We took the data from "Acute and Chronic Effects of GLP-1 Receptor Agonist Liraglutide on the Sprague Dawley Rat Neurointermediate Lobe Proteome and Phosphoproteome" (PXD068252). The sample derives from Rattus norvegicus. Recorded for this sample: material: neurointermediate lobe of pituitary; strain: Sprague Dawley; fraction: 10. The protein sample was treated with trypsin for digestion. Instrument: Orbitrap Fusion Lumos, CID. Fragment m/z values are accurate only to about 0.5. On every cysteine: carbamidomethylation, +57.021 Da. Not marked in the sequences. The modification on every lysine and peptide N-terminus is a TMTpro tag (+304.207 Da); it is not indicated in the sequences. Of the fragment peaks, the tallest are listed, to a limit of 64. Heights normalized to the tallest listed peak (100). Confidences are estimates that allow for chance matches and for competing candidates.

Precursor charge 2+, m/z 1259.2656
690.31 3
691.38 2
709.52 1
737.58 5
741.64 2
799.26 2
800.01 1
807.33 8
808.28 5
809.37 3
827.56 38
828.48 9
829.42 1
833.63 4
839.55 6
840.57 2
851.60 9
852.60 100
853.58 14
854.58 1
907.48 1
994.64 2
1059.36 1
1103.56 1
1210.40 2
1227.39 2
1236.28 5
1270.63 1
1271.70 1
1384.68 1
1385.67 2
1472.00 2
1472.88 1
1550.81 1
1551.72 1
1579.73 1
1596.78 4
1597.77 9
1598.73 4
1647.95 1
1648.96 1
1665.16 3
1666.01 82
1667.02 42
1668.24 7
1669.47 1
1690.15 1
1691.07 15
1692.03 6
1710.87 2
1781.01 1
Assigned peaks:
b1	737.58
y7	827.56
y7 M+1	828.48
y12++	833.63
b2	852.60
b2 M+1	853.58
y12	1666.01
y12 M+1	1667.02
b7	1691.07
b7 M+1	1692.03
Match: KDPPPKDPVIETIR
Assignment confidence: 0.90
Modified residues: only the fixed ones | Chemical formula: C96[13C]21H196N22[15N]6O31 | Precursor error: +0.7 ppm | Cleavages seen: 3 of 13 | Measured neutral mass: 2516.517 Da